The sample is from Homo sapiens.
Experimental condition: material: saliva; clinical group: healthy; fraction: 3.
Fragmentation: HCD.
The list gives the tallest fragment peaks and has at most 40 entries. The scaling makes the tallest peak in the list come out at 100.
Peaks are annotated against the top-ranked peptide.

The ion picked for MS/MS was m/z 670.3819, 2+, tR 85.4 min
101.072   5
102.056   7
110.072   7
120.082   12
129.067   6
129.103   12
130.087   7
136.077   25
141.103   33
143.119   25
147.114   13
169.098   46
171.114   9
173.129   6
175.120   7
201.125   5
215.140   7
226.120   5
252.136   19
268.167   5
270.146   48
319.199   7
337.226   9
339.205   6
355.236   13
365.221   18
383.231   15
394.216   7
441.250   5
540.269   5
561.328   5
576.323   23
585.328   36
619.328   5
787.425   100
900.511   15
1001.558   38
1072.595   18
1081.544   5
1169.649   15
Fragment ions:
- 787.43: y7
- 270.15: internal-PAT
- 169.10: internal-PA
- 1001.56: y9
- 585.33: y11++
- 141.10: internal-PA-CO
- 143.12: a2
- 576.32: y11-H2O++
- 252.14: internal-PAT-H2O
- 1072.60: y10
- 900.51: y8
- 383.23: internal-PATL
- 1169.65: y11
- 147.11: y1
- 129.10: y1-H2O
- 171.11: b2
- 130.09: y1-NH3
- 394.22: y7++
- 215.14: internal-TL
- 102.06: immonium E
- 319.20: y3
- 339.21: b4
- 561.33: y5
- 540.27: internal-PELEA
- 268.17: b3
Rank 1: AVPATLPELEATK
Assignment confidence: 99%
Modifications: none
Calculated monoisotopic mass: 1338.7395 Da
Mass error: +7.3 ppm
Matched intensity: 80%
Bond coverage: 8 of 12
Precursor neutral mass: 1338.749 Da
Residues the ladder does not order: A1-V2, P7-E8, L9-E10, A11-T12